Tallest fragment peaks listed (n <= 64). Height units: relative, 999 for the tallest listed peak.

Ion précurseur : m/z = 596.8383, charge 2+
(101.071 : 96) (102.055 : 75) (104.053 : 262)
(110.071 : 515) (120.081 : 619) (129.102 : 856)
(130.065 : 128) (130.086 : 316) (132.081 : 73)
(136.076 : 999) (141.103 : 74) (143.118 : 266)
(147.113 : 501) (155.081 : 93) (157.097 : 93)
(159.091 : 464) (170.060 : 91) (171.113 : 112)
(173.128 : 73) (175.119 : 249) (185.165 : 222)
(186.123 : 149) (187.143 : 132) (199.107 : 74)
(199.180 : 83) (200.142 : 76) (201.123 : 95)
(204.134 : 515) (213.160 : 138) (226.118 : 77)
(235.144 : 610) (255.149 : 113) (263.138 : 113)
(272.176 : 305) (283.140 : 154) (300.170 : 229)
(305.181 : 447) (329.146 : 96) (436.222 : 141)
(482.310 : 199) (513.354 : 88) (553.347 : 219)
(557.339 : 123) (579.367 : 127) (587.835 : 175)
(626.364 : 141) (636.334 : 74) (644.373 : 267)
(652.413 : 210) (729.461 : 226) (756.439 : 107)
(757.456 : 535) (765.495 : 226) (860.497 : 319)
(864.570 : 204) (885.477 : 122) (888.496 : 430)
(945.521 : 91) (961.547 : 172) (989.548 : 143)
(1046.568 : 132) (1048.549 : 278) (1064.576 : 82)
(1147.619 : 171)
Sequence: RSSLLSLMTGK - 99%
Chemical formula: C50H93N15O16S
Calculated monoisotopic mass: 1191.6645 Da
Error: -2.1 ppm
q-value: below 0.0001
From protein: Rab11 family-interacting protein 1 (RAB11FIP1, Q6WKZ4)
Protein's organism: Homo sapiens
Stretches of unproven order: R1-L5
What each peak is:
147.113	y1+
204.134	y2+
305.181	y3+
436.222	y4+
636.334	y6+
557.339	b5+
644.373	b6+
757.456	b7+
888.496	b8+
989.548	b9+
1046.568	b10+
129.102	y1-H2O+
130.086	y1-NH3+
186.123	y2-H2O+
626.364	b6-H2O+
729.461	a7+
860.497	a8+
961.547	a9+
587.835	p-H2O++
104.053	Imm-M

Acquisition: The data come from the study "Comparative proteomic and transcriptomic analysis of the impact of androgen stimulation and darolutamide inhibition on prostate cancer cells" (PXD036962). Material from Homo sapiens was analysed. Recorded for this sample: strain: VCaP; material: prostate cancer cell line. Digestion was done with trypsin. Instrument: Q Exactive Plus (fragmentation by HCD).